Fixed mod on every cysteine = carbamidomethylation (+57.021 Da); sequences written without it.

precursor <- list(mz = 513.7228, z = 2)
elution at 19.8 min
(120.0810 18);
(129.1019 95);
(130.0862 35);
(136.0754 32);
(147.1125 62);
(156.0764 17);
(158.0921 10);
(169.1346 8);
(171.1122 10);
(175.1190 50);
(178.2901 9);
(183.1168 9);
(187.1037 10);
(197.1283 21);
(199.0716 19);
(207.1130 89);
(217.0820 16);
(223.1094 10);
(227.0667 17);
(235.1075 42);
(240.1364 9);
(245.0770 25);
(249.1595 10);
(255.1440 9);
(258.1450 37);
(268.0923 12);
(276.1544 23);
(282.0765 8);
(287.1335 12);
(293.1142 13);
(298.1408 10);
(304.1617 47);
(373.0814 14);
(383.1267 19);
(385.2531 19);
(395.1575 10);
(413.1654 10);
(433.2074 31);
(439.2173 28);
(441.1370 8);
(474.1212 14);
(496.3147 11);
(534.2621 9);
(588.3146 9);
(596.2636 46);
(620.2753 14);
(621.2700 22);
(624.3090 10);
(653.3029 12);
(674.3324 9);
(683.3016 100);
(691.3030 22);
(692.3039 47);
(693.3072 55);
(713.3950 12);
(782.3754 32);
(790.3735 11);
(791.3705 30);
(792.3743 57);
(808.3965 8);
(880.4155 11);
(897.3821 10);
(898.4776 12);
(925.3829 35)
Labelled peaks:
175.1190	y1
304.1617	y2
433.2074	y3
596.2636	y4
683.3016	y5
782.3754	y6
897.3821	y7
245.0770	b2
158.0921	y1-NH3
287.1335	y2-NH3
227.0667	b2-H2O
413.1654	b4-H2O
217.0820	a2
136.0754	immonium Y
Proposed peptides: {"EDVSYEER": "99%"}
Calculated mass: 1025.4302 Da
Precursor mass error: +0.9 ppm
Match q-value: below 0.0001
Protein match: Heme-binding protein 1 (Hebp1, Q9R257)
Taxon: Mus musculus

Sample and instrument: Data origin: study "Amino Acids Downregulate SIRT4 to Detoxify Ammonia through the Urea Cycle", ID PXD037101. organism=Mus musculus. Recorded for this sample: material: liver; extract: carbamyl-lysine peptide immunoenrichment. Proteolysis was carried out with trypsin. The measurements used Orbitrap Fusion Lumos as the mass spectrometer and HCD for fragmentation.